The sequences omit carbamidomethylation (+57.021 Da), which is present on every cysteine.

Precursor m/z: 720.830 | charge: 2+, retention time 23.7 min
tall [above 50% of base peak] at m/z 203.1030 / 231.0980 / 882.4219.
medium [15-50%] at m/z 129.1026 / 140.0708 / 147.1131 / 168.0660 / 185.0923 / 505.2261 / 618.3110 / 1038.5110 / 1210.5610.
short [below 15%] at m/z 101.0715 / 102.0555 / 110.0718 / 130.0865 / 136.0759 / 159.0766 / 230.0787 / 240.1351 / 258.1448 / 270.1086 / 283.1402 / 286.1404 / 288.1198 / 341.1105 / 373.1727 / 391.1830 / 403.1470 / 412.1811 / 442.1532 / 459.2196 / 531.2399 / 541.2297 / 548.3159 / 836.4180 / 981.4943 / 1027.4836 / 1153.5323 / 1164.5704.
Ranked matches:
1. TEGDGVYTLNS[Formyl]EK (probable)
PTMs: formylation on S11
Elemental formula: C60H93N15O26
Calculated monoisotopic mass: 1439.6416 Da
Measured neutral mass: 1439.645 Da
Residues the ladder does not order: T1-E2, Y7-T8, S11-E12
Matched peaks: 203.1030 -> a2, 882.4219 -> y7, 231.0980 -> b2, 1210.5610 -> y11, 129.1026 -> y1-H2O, 505.2261 -> y4, 1038.5110 -> y9, 618.3110 -> y5, 147.1131 -> y1, 130.0865 -> y1-NH3, 136.0759 -> Imm-Y, 288.1198 -> b3, 373.1727 -> y3-H2O, 102.0555 -> Imm-E, 981.4943 -> y8, 442.1532 -> b5-H2O, 403.1470 -> b4, 258.1448 -> y2-H2O, 541.2297 -> b6-H2O, 1153.5323 -> y10, 391.1830 -> y3, 270.1086 -> b3-H2O, 230.0787 -> internal NS[Formyl]

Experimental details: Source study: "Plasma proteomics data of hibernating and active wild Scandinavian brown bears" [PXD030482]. Sample species: Ursus arctos arctos. Sample conditions: material: blood plasma (EDTA); extract: 50K MWCO filter permeate. The protein sample was treated with trypsin for digestion. The instrument in this experiment was Q Exactive HF; ions were fragmented by HCD.